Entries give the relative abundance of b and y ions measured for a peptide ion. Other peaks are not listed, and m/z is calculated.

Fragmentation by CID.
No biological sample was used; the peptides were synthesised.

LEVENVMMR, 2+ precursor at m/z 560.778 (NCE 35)
add_peak(175.119, 7) y1
add_peak(243.134, 35) b2
add_peak(268.638, 1) y4^2
add_peak(306.159, 9) y2
add_peak(325.659, 2) y5^2
add_peak(342.202, 10) b3
add_peak(390.181, 3) y6^2
add_peak(437.200, 41) y3
add_peak(439.715, 54) y7^2
add_peak(471.245, 11) b4
add_peak(504.236, 100) y8^2
add_peak(536.268, 34) y4
add_peak(585.288, 7) b5
add_peak(650.311, 31) y5
add_peak(684.356, 11) b6
add_peak(779.354, 38) y6
add_peak(815.397, 4) b7
add_peak(878.422, 80) y7
add_peak(946.437, 6) b8
add_peak(1007.465, 9) y8

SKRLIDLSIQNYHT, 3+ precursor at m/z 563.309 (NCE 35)
add_peak(216.134, 1) b2
add_peak(243.163, 1) b4^2
add_peak(257.124, 9) y2
add_peak(267.619, 1) y4^2
add_peak(299.705, 7) b5^2
add_peak(331.648, 8) y5^2
add_peak(357.219, 48) b6^2
add_peak(372.235, 4) b3
add_peak(388.190, 17) y6^2
add_peak(413.761, 54) b7^2
add_peak(420.188, 9) y3
add_peak(431.706, 7) y7^2
add_peak(457.277, 65) b8^2
add_peak(485.319, 6) b4
add_peak(488.248, 11) y8^2
add_peak(513.819, 81) b9^2
add_peak(534.231, 48) y4
add_peak(577.848, 18) b10^2
add_peak(598.404, 19) b5
add_peak(602.304, 1) y10^2
add_peak(634.870, 21) b11^2
add_peak(658.846, 1) y11^2
add_peak(662.289, 100) y5
add_peak(713.430, 30) b6
add_peak(716.401, 34) b12^2
add_peak(736.896, 5) y12^2
add_peak(775.373, 44) y6
add_peak(784.931, 14) b13^2
add_peak(826.515, 32) b7
add_peak(862.405, 36) y7
add_peak(913.547, 22) b8
add_peak(975.489, 14) y8
add_peak(1026.631, 10) b9
add_peak(1090.516, 3) y9
add_peak(1154.689, 1) b10
add_peak(1203.600, 1) y10
add_peak(1431.795, 1) b12

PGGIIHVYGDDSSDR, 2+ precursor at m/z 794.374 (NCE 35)
add_peak(290.146, 7) y2
add_peak(325.187, 25) b4
add_peak(376.146, 14) y7^2
add_peak(377.178, 8) y3
add_peak(419.235, 7) b8^2
add_peak(438.271, 28) b5
add_peak(464.210, 38) y4
add_peak(505.259, 17) b10^2
add_peak(507.212, 17) y9^2
add_peak(562.772, 27) b11^2
add_peak(575.330, 42) b6
add_peak(579.237, 39) y5
add_peak(606.288, 27) b12^2
add_peak(632.284, 29) y11^2
add_peak(674.398, 82) b7
add_peak(694.264, 43) y6
add_peak(707.318, 25) b14^2
add_peak(717.336, 21) y13^2
add_peak(745.847, 100) y14^2
add_peak(751.285, 97) y7
add_peak(837.462, 26) b8
add_peak(894.483, 5) b9
add_peak(914.349, 88) y8
add_peak(1009.510, 17) b10
add_peak(1013.417, 45) y9
add_peak(1124.537, 20) b11
add_peak(1150.476, 57) y10
add_peak(1211.569, 10) b12
add_peak(1263.560, 16) y11
add_peak(1298.601, 13) b13
add_peak(1376.644, 7) y12
add_peak(1413.628, 39) b14
add_peak(1433.666, 2) y13

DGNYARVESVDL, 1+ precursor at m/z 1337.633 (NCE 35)
add_peak(450.162, 1) b4
add_peak(521.199, 1) b5
add_peak(562.272, 1) y5
add_peak(661.340, 1) y6
add_peak(677.300, 2) b6
add_peak(776.369, 1) b7
add_peak(817.441, 1) y7
add_peak(888.479, 3) y8
add_peak(905.411, 10) b8
add_peak(992.443, 1) b9
add_peak(1051.542, 2) y9
add_peak(1091.512, 27) b10
add_peak(1165.585, 2) y10
add_peak(1206.539, 87) b11
add_peak(1222.606, 100) y11

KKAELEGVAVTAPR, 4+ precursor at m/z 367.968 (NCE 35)
add_peak(110.083, 1) b3^3
add_peak(129.102, 2) b2^2
add_peak(136.589, 1) y2^2
add_peak(153.097, 1) b4^3
add_peak(172.108, 1) y3^2
add_peak(175.119, 2) y1
add_peak(222.632, 17) y4^2
add_peak(229.142, 1) b4^2
add_peak(257.197, 1) b2
add_peak(272.166, 28) y5^2
add_peak(272.172, 28) y2
add_peak(285.684, 2) b5^2
add_peak(285.836, 2) b8^3
add_peak(307.685, 2) y6^2
add_peak(309.515, 2) b9^3
add_peak(328.234, 1) b3
add_peak(342.538, 9) b10^3
add_peak(343.209, 17) y3
add_peak(350.205, 8) b6^2
add_peak(357.219, 3) y7^2
add_peak(376.220, 8) b11^3
add_peak(378.716, 4) b7^2
add_peak(385.730, 2) y8^2
add_peak(399.899, 9) b12^3
add_peak(428.250, 11) b8^2
add_peak(432.250, 4) b13^3
add_peak(444.257, 41) y4
add_peak(447.589, 5) y13^3
add_peak(450.251, 1) y9^2
add_peak(463.769, 100) b9^2
add_peak(513.303, 35) b10^2
add_peak(543.325, 2) y5
add_peak(563.827, 8) b11^2
add_peak(570.361, 1) b5
add_peak(571.314, 1) y11^2
add_peak(599.346, 1) b12^2
add_peak(614.362, 1) y6
add_peak(699.404, 1) b6
add_peak(713.430, 1) y7
add_peak(756.425, 1) b7
add_peak(770.452, 1) y8
add_peak(855.493, 1) b8
add_peak(926.531, 1) b9